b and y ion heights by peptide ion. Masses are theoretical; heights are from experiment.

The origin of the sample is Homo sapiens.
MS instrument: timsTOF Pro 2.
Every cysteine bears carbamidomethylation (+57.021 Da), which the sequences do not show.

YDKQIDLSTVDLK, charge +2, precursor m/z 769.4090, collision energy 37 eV
260.197	52	y2
375.224	24	y3
407.193	96	b3
474.292	28	y4
535.251	52	b4
575.340	37	y5
648.335	37	b5
662.372	48	y6
763.362	26	b6
775.456	100	y7
876.446	50	b7
890.483	70	y8
963.478	27	b8
1003.567	73	y9
1131.626	21	y10
1163.594	18	b10
1278.621	20	b11
1374.747	17	y12
1391.705	10	b12

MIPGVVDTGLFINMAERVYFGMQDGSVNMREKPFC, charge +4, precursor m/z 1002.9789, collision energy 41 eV
245.132	55	b2
342.185	17	b3
423.170	49	y3
498.274	84	b5
597.343	67	b6
662.810	70	y11^2
813.417	55	b8
951.918	5	y16^2
972.508	100	b18^2
1156.084	33	b21^2
1343.147	33	b24^2

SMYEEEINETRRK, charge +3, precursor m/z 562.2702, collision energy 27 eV
219.080	4	b2
382.143	5	b3
402.228	12	y6^2
458.770	9	y7^2
511.186	7	b4
523.291	13	y8^2
560.363	5	y4
587.812	32	y9^2
652.334	42	y10^2
733.865	100	y11^2
769.271	3	b6
799.386	4	y12^2
803.448	4	y6
882.355	4	b7
916.532	3	y7
1174.617	4	y9

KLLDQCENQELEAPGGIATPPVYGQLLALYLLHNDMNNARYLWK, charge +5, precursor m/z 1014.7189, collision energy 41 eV
444.218	46	b7^2
470.297	64	b4
565.269	69	b9^2
598.306	75	y9^2
598.356	35	b5
609.340	67	y4
629.790	63	b10^2
686.332	54	b11^2
750.854	61	b12^2
758.387	37	b6
786.372	48	b13^2
834.898	50	b14^2
836.478	64	y6
891.920	32	b16^2
948.462	72	b17^2
983.981	100	b18^2
1001.472	49	b8
1032.528	84	y16^2
1034.504	88	b19^2
1124.588	65	y18^2
1129.531	26	b9
1131.557	31	b21^2
1258.573	41	b10
1273.670	40	y21^2
1371.657	33	b11
1500.700	30	b12
1501.789	78	y25^2
1503.766	41	b28^2
1571.737	26	b13

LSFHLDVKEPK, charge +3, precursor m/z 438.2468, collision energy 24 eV
358.203	100	y6^2
483.274	77	y8^2
485.251	63	b4
556.809	82	y9^2
598.335	93	b5
600.325	55	y10^2
715.398	74	y6
828.483	35	y7

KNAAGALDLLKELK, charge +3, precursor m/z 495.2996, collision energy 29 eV
243.145	12	b2
260.197	21	y2
314.182	24	b3
315.713	23	y5^2
372.255	26	y6^2
389.239	28	y3
429.768	44	y7^2
442.241	25	b5
484.282	23	b10^2
486.310	24	y8^2
513.278	100	b6
517.334	63	y4
521.829	31	y9^2
550.340	30	y10^2
585.858	37	y11^2
612.851	34	b12^2
621.377	51	y12^2
626.362	10	b7
630.419	58	y5
669.393	22	b13^2
678.398	27	y13^2
741.389	57	b8
743.503	52	y6
854.473	30	b9
858.529	47	y7
967.557	19	b10
971.614	23	y8
1042.651	14	y9
1099.672	41	y10
1170.709	15	y11

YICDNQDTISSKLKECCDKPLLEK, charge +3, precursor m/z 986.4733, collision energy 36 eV
277.155	69	b2
552.212	100	b4
599.376	26	y5
710.352	74	y11^2
727.471	37	y6
974.516	49	y16^2
1010.388	41	b8
1162.559	48	y9
1203.604	36	y20^2
1341.632	86	b22^2

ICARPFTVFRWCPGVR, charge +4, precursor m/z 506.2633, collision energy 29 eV
274.122	44	b2
331.209	100	y3
428.262	80	y4
465.740	76	y7^2
501.260	94	b4
539.274	91	y8^2
588.292	61	y5
588.808	58	y9^2
639.332	88	y10^2
712.866	80	y11^2
761.393	79	y12^2
774.372	99	y6
797.892	64	b12^2
839.443	50	y13^2
846.419	7	b13^2
1248.667	47	b10

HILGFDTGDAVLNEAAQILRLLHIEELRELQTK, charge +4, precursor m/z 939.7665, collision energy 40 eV
251.150	53	b2
364.234	48	b3
376.219	80	y3
508.790	33	y8^2
568.324	52	b5
683.351	55	b6
841.420	74	b8
887.531	58	y7
956.447	44	b9
1027.484	67	b10
1066.631	100	y17^2
1102.150	74	y18^2
1124.608	48	b21^2

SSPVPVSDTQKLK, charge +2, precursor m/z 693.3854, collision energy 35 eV
272.124	78	b3
371.193	35	b4
617.398	19	y5
732.425	62	y6
819.457	46	y7
918.525	99	y8
1015.578	100	y9
1126.574	42	b11
1211.699	48	y11

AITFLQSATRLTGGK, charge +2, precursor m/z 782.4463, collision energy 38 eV
286.176	90	b3
362.203	79	y4
433.245	76	b4
475.287	78	y5
546.329	67	b5
631.389	27	y6
674.387	63	b6
732.436	69	y7
761.419	41	b7
803.473	56	y8
890.505	100	y9
933.504	11	b9
1018.564	73	y10
1089.605	26	b10
1131.648	68	y11
1202.689	24	b11
1278.716	36	y12

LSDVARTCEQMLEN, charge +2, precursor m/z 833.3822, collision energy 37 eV
262.103	42	y2
316.150	78	b3
375.187	100	y3
415.219	37	b4
486.256	57	b5
506.228	57	y4
634.286	27	y5
642.357	62	b6
743.405	57	b7
763.329	64	y6
903.435	68	b8
923.360	43	y7
1024.407	18	y8
1032.478	93	b9
1160.536	27	b10
1180.509	46	y9
1251.546	64	y10
1291.577	75	b11
1350.614	48	y11
1404.661	40	b12

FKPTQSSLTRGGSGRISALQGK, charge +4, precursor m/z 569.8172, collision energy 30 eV
204.134	26	y2
276.171	48	b2
332.193	28	y3
373.223	34	b3
508.796	59	y10^2
565.817	52	y12^2
602.328	94	b11^2
603.346	24	y6
716.430	35	y7
750.934	39	y15^2
780.916	6	b15^2
794.450	37	y16^2
837.966	70	y17^2
901.995	46	y18^2
952.519	100	y19^2
1016.585	37	y10
1130.628	23	y12

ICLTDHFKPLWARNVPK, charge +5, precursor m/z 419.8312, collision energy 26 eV
540.819	62	y9^2
604.867	72	y10^2
613.378	67	y5
684.415	41	y6
741.882	21	b12^2
854.968	37	y14^2
870.494	100	y7
983.578	91	y8
1080.631	29	y9
1208.726	39	y10